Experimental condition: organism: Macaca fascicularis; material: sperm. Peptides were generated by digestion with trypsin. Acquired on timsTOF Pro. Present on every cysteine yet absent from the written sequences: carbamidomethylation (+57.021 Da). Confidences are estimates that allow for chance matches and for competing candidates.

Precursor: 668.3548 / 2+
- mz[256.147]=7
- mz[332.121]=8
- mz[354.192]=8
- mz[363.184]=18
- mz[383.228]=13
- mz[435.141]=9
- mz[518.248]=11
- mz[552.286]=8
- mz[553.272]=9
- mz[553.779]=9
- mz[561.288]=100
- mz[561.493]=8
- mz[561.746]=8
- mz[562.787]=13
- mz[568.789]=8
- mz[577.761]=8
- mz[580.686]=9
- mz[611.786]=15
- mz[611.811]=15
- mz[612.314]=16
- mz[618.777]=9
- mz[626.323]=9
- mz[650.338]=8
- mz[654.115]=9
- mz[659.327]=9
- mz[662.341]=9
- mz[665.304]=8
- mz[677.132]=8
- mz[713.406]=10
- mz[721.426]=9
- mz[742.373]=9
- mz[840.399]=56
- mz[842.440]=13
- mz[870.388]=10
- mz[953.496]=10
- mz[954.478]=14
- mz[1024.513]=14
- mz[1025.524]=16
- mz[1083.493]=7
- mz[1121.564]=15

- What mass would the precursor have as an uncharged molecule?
  First m/z − 1.00728, then × 2: 1334.695 Da.

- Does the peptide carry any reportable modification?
  Modifications to report: none.

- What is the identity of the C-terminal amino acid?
  K, that is, lysine.

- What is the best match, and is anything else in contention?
  - ITPAITNYVTDK (0.99)

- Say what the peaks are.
  363.184: y3 | 383.228: b4 | 552.286: y10-H2O++ | 561.288: y10++ | 611.811: y11++ | 612.314: y11++ isotope | 840.399: y7 | 953.496: y8 | 1024.513: y9 | 1025.524: y9 isotope | 1121.564: y10

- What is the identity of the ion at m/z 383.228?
  The peak at m/z 383.228 is b4: the first 4 residues (ITPA), charge 1+.

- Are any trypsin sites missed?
  No.

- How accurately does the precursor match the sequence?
  Error -9.8 ppm vs. calculated m/z 668.3614.